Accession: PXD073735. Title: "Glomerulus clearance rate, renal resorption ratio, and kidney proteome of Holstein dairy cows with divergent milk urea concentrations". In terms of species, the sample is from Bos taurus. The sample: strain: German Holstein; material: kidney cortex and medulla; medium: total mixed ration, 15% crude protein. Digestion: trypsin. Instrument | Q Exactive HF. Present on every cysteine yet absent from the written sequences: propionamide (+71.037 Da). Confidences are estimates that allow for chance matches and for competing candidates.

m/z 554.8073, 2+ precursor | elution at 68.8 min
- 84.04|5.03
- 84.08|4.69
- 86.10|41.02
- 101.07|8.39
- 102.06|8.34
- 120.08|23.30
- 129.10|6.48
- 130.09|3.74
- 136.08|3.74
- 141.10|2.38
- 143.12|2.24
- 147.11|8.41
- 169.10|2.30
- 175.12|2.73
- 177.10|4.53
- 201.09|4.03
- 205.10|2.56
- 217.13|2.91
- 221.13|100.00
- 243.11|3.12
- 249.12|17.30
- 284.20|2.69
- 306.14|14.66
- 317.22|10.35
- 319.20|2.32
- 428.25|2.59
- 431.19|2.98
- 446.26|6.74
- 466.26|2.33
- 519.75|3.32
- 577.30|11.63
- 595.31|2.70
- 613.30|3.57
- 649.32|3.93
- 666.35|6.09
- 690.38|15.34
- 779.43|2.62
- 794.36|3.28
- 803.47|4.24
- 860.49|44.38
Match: TFGLLMEGLK (prob. 99%)
PTMs: none
Backbone bonds with an ion: 7 of 9
Protein: Ectonucleotide pyrophosphatase/phosphodiesterase family member 3 (ENPP3, P15396)
Protein's organism: Bos taurus
Marked peaks:
Imm-E-H2O: 84.04
Imm-K-NH3: 84.08
Imm-L/I: 86.10
Imm-E: 102.06
Imm-F: 120.08
y1-H2O: 129.10
y1-NH3: 130.09
y1: 147.11
internal-FG-CO: 177.10
internal-FG: 205.10
a2: 221.13
b2: 249.12
internal-GLL: 284.20
b3: 306.14
y3: 317.22
y4-H2O: 428.25
internal-LMEG: 431.19
y4: 446.26
y5: 577.30
y6: 690.38
y7: 803.47
y8: 860.49
Likely co-fragmented peptide: NQEQLAAELAEFTAK (3+), giving b2 243.11, y3 319.20, y4 466.26, y5 595.31, b5 613.30, y6 666.35, y7 779.43